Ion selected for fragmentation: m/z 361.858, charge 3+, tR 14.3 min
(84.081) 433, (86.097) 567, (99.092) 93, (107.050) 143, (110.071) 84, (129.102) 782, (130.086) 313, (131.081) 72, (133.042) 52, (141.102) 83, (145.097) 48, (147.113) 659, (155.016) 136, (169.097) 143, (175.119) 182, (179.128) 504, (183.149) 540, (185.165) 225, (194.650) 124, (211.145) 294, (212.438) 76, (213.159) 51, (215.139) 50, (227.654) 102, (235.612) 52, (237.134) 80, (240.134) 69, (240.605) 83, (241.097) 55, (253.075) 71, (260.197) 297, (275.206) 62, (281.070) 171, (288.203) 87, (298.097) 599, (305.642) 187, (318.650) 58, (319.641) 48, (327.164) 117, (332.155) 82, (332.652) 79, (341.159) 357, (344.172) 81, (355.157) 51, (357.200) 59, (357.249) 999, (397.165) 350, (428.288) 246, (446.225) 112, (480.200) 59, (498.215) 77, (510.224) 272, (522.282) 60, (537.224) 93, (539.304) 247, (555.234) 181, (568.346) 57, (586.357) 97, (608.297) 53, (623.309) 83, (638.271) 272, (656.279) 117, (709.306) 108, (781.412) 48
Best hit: C[Carbamidomethyl]HVTGTAPIK (99%)
Modifications: carbamidomethylation on C1
Molecular formula: C46H78N14O14S
Monoisotopic mass: 1082.5543 Da
Intensity explained: 70%
Bonds covered: 8 of 9
Protein's organism: Mus musculus
Neutral mass: 1082.552 Da
Stretches of unproven order: C1-H2
Ion assignments: 84.081 = K-NH3 immonium; 86.097 = L/I immonium; 110.071 = H immonium; 129.102 = y1-H2O; 130.086 = y1-NH3; 133.042 = a1; 141.102 = internal AP-CO; 147.113 = y1; 169.097 = internal AP; 179.128 = y3^2; 183.149 = internal PI-CO; 211.145 = internal PI; 237.134 = internal HV; 240.605 = b4-H2O^2; 260.197 = y2; 298.097 = b2; 319.641 = b6-H2O^2; 327.164 = internal GTAP; 355.157 = b7-H2O^2; 357.249 = y3; 397.165 = b3; 428.288 = y4; 480.200 = b4-H2O; 498.215 = b4; 537.224 = b5-H2O; 555.234 = b5; 568.346 = y6-H2O; 586.357 = y6; 638.271 = b6-H2O; 656.279 = b6; 709.306 = b7-H2O

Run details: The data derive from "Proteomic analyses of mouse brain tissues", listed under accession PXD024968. Taxon: Mus musculus. Protease used: trypsin. Peptides were fragmented with HCD and the spectra were recorded on Q Exactive HF.